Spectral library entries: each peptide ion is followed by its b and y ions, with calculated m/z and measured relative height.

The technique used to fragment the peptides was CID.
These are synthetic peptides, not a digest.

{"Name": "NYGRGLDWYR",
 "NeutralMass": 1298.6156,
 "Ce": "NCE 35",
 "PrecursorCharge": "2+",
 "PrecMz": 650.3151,
 "mz": [278.1135,331.1745,335.1350,338.1823,376.6899,388.6879,481.7276,483.2512,491.2361,511.7620,524.2616,548.2576,563.2593,593.2936,639.2885,661.3416,752.3726,776.3686,809.3940,962.4479,965.4952,1022.5167,1125.5112,1185.5800],
 "intensity": [1,1,1,2,1,1,1,1,5,2,100,1,1,3,3,2,1,100,12,8,1,1,8,1],
 "ion": ["b_2","b_6(2+)","b_3","y_2","y_5(2+)","b_7(2+)","b_8(2+)","y_7(2+)","b_4","y_8(2+)","y_3","b_5","b_9(2+)","y_9(2+)","y_4","b_6","y_5","b_7","y_6","b_8","y_7","y_8","b_9","y_9"]}

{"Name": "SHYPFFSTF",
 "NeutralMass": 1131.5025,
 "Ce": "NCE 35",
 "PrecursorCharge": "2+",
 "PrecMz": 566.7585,
 "mz": [166.0863,225.0982,243.1108,267.1339,354.1660,388.1616,390.1792,433.6952,484.2191,485.2143,501.2344,523.2426,632.2827,648.3028,745.3555,779.3511,866.3832,908.4189,967.4308,1045.4778],
 "intensity": [20,5,1,47,36,11,7,6,65,21,26,1,37,4,11,100,67,5,98,1],
 "ion": ["y_1","b_2","b_4(2+)","y_2","y_3","b_3","b_6(2+)","b_7(2+)","b_8(2+)","b_4","y_4","y_8(2+)","b_5","y_5","y_6","b_6","b_7","y_7","b_8","y_8"]}

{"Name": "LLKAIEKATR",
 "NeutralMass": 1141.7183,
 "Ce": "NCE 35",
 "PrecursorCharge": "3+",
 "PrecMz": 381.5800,
 "mz": [138.5870,174.1055,175.1190,178.1388,227.1754,238.1530,270.1994,276.1666,302.6743,334.7207,347.2037,355.2704,359.2163,394.7349,398.7682,426.3075,434.2867,458.7823,475.2987,484.8106,515.3244,539.3915,604.3413,668.4341,717.4254,788.4625,796.5291,916.5574],
 "intensity": [1,1,1,1,5,2,1,2,1,1,12,1,1,11,1,1,1,100,4,1,24,1,2,3,1,3,1,1],
 "ion": ["y_2(2+)","y_3(2+)","y_1","b_3(2+)","b_2","y_4(2+)","b_5(2+)","y_2","y_5(2+)","b_6(2+)","y_3","b_3","y_6(2+)","y_7(2+)","b_7(2+)","b_4","b_8(2+)","y_8(2+)","y_4","b_9(2+)","y_9(2+)","b_5","y_5","b_6","y_6","y_7","b_7","y_8"]}

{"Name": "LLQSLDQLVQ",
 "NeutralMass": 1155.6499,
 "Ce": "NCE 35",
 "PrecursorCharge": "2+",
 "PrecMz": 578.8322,
 "mz": [227.1754,246.1448,355.2340,359.2289,442.2660,487.2875,555.3501,602.3144,670.3770,715.3985,798.4356,802.4305,911.5197,930.4891,1010.5881,1043.5731],
 "intensity": [2,10,8,8,2,20,49,55,24,3,15,14,25,1,100,1],
 "ion": ["b_2","y_2","b_3","y_3","b_4","y_4","b_5","y_5","b_6","y_6","b_7","y_7","b_8","y_8","b_9","y_9"]}